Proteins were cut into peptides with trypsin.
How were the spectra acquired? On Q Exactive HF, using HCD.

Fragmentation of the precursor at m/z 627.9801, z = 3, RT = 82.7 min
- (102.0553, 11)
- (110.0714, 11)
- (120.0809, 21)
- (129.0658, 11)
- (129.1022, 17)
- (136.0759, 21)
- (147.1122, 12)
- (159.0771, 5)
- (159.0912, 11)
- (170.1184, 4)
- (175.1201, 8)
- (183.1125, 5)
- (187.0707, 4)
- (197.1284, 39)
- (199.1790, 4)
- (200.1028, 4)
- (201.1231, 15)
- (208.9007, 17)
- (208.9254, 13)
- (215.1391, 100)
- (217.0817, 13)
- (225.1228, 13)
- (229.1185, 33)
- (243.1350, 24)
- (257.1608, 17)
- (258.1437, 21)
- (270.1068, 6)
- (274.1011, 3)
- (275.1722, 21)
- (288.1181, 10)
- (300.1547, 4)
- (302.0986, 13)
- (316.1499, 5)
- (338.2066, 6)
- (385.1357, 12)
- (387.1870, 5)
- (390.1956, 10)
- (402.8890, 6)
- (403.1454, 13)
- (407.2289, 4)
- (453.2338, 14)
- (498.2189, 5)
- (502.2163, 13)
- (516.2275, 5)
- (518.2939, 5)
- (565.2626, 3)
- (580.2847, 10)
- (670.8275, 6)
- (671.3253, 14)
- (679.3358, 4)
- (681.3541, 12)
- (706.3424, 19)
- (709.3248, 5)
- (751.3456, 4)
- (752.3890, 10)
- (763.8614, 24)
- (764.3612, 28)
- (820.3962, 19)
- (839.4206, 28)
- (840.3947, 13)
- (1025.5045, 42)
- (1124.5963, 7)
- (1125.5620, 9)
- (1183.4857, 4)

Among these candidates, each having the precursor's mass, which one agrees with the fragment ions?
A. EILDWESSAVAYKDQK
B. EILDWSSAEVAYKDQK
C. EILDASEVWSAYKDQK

The answer is EILDASEVWSAYKDQK, option C. Counting the matched b and y ions gives 10 for A, 10 for B and 13 for C.

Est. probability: 0.99
Fragment assignments:
m/z 215.1391: a2
m/z 1025.5045: y8
m/z 229.1185: int(LD)
m/z 764.3612: y13^2+i
m/z 839.4206: y7
m/z 763.8614: y13^2
m/z 243.1350: b2
m/z 275.1722: y2
m/z 136.0759: immonium Y
m/z 258.1437: y2-NH3
m/z 706.3424: y12^2
m/z 820.3962: y14^2
m/z 257.1608: y2-H2O
m/z 129.1022: y1-H2O
m/z 201.1231: int(LD-CO)
m/z 453.2338: b4-H2O
m/z 225.1228: b2-H2O
m/z 403.1454: int(DASE)
m/z 217.0817: int(SE)
m/z 681.3541: y5
m/z 147.1122: y1
m/z 159.0912: immonium W
m/z 102.0553: a1
m/z 390.1956: y3
m/z 752.3890: y6
m/z 288.1181: int(ASE)
m/z 270.1068: int(ASE-H2O)
m/z 670.8275: y11^2
m/z 338.2066: b3-H2O
m/z 518.2939: y4
m/z 316.1499: int(SEV)
m/z 387.1870: int(LDAS)
m/z 159.0771: int(AS)
m/z 300.1547: int(LDA)
m/z 187.0707: int(DA)
m/z 274.1011: int(DAS)